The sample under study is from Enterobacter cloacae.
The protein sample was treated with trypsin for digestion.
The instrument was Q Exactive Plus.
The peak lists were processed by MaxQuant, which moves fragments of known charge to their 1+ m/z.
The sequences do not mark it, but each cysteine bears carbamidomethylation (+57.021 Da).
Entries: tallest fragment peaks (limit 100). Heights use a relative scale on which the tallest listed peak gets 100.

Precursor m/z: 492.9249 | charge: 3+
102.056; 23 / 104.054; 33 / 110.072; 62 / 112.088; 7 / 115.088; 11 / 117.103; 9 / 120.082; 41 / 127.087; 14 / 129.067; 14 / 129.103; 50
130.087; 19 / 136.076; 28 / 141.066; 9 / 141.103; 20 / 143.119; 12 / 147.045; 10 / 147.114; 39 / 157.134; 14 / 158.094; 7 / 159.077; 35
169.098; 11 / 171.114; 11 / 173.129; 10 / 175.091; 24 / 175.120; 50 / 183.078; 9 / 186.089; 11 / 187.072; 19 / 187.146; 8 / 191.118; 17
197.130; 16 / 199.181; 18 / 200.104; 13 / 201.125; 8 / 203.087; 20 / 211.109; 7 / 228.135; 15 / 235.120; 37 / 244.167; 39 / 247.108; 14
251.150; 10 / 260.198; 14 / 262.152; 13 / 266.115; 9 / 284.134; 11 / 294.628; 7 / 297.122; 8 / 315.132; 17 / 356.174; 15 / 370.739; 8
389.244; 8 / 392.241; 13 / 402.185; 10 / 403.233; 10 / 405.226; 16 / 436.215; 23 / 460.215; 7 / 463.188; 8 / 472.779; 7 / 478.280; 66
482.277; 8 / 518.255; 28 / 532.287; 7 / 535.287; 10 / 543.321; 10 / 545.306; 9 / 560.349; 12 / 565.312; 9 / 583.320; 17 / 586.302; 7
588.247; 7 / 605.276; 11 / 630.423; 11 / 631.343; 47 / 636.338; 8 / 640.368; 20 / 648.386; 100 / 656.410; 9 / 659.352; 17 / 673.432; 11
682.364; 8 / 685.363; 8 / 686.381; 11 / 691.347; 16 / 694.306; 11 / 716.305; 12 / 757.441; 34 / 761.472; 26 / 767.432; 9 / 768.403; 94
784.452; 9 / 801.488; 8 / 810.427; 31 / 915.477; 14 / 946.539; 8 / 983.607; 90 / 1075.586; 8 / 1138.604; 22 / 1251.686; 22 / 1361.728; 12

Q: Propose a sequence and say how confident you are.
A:
- MAAQEGQIGLPHPK 99%

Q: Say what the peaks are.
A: 102.056 immonium E; 104.054 immonium M; 110.072 immonium H; 129.103 y1-H2O; 130.087 y1-NH3; 147.114 y1; 175.091 a2; 191.118 y3 2+; 203.087 b2; 244.167 y2; 297.122 QEG-H2O internal; 315.132 QEG internal; 402.185 b4; 405.226 GLPH internal; 478.280 y4; 588.247 b6; 648.386 y6; 716.305 b7; 761.472 y7; 946.539 y9; 1075.586 y10

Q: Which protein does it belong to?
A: Bifunctional protein PutA (putA, A0AB37VIL3), residues 591 to 604; number of other genes with the same peptide: 3.